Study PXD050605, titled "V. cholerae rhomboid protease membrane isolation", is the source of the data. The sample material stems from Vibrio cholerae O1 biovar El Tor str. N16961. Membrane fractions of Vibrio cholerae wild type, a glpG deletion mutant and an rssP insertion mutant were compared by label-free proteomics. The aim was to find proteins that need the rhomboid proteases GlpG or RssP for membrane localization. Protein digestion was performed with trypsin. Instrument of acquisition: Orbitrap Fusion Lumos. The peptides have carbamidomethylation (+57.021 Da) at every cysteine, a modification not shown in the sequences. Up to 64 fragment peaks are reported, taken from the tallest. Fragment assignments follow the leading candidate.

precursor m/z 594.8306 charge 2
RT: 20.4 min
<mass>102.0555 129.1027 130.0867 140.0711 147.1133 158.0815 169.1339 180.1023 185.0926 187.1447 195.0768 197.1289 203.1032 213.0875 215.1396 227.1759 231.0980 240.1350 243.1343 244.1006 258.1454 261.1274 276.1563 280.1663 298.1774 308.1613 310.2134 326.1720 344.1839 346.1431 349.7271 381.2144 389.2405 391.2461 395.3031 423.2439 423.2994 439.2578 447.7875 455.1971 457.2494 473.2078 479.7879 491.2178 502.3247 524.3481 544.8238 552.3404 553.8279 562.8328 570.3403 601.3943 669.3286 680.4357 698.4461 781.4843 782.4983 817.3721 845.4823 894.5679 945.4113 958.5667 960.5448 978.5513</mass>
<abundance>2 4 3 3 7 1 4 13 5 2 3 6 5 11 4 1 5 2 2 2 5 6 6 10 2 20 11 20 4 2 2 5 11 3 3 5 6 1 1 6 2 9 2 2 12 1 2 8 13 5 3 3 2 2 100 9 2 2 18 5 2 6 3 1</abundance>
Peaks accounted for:
- 147.11: y1
- 276.16: y2
- 389.24: y3
- 502.32: y4
- 601.39: y5
- 698.45: y6
- 349.73: y6++
- 845.48: y7
- 423.24: y7++
- 958.57: y8
- 479.79: y8++
- 231.10: b2
- 344.18: b3
- 491.22: b4
- 129.10: y1-H2O
- 130.09: y1-NH3
- 258.15: y2-H2O
- 680.44: y6-H2O
- 781.48: y7-CH4SO
- 391.25: y7-CH4SO++
- 894.57: y8-CH4SO
- 447.79: y8-CH4SO++
- 213.09: b2-H2O
- 326.17: b3-H2O
- 473.21: b4-H2O
- 669.33: b6-H2O
- 978.55: b9-CH4SO
- 102.06: a1
- 203.10: a2
- 562.83: precursor-CH4SO++
- 169.13: internal PV-CO
- 187.14: internal TL-CO
- 197.13: internal PV
- 215.14: internal TL
- 227.18: internal LL
- 243.13: internal LE
- 261.13: internal LM[Oxidation]
- 310.21: internal PVL
- 423.30: internal PVLL
- 457.25: internal LM[Oxidation]PV
- 552.34: internal PVLLE
Best candidate: ETLM[Oxidation]PVLLEK
Conf.: secure, 99%
PTMs: oxidation on M4
Elemental formula: C53H93N11O17S
Theoretical neutral mass: 1187.6472 Da
Bonds covered: 8 of 9
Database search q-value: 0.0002
From protein: Uncharacterized protein (VC_1492, Q9KRZ1)
Species: Vibrio cholerae
Precursor neutral mass: 1187.647 Da
Order not shown by the fragments: E1-T2